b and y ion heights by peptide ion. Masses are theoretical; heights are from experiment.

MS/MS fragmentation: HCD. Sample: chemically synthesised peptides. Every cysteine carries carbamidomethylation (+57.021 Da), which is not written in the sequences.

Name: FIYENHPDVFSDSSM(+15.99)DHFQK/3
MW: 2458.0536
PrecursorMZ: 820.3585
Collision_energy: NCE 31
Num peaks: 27
147.113 76 y1
261.160 95 b2
275.171 25 y2
422.240 44 y3
498.216 30 y8^2+
553.266 12 b4
559.299 55 y4
599.246 27 y10^2+
672.780 21 y11^2+
674.326 29 y5
722.314 16 y12^2+
776.341 35 b13^2+
804.367 49 b6
828.354 30 y14^2+
908.393 27 y7
953.905 23 y16^2+
995.425 33 y8
1016.447 24 b8
1019.418 13 b17^2+
1092.952 11 b18^2+
1099.958 100 y18^2+
1115.516 36 b9
1156.981 23 b19^2+
1197.484 46 y10
1344.552 17 y11
1464.643 11 b12
1655.701 33 y14

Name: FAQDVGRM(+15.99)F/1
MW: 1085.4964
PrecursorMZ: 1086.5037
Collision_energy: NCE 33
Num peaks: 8
219.113 8 b2
347.171 14 b3
462.198 49 b4
618.288 9 b6
625.313 100 y5
774.389 64 b7
921.425 13 b8
939.435 24 y8

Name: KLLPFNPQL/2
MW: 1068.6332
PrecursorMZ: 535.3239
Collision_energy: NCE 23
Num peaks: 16
132.102 11 y1
242.186 6 b2
260.160 4 y2
355.270 100 b3
357.213 57 y3
405.747 11 b7^2+
452.323 2 b4
469.777 10 b8^2+
471.256 7 y4
599.392 9 b5
618.325 1 y5
713.434 73 b6
715.377 92 y6
810.487 4 b7
828.461 8 y7
938.546 24 b8

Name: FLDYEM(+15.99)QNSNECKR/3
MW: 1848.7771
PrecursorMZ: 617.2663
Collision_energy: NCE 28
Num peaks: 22
175.119 3 y1
232.126 1 y3^2+
261.160 14 b2
296.647 1 y4^2+
303.214 1 y2
376.187 8 b3
397.185 1 y6^2+
454.206 1 y7^2+
463.245 2 y3
518.235 1 y8^2+
539.250 1 b4
591.753 9 y9^2+
656.274 12 y10^2+
706.330 5 y5
737.806 22 y11^2+
793.362 3 y6
795.320 100 y12^2+
851.862 18 y13^2+
907.405 4 y7
1035.464 2 y8
1182.499 1 y9
1311.542 1 y10

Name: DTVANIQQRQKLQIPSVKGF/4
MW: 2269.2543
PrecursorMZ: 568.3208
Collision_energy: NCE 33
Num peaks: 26
166.086 86 y1
217.082 100 b2
223.108 36 y2
316.150 17 b3
317.682 37 y6^2+
351.203 60 y3
387.187 3 b4
450.271 10 y4
494.795 4 y9^2+
510.303 8 y13^3+
537.303 12 y5
546.309 4 b14^3+
552.990 3 y14^3+
590.684 9 y15^3+
614.314 3 b6
628.699 30 y16^3+
634.356 94 y6
652.378 90 y17^3+
685.401 38 y18^3+
702.399 4 b19^3+
747.440 10 y7
764.952 5 y13^2+
828.981 10 y14^2+
875.499 6 y8
885.523 4 y15^2+
942.544 5 y16^2+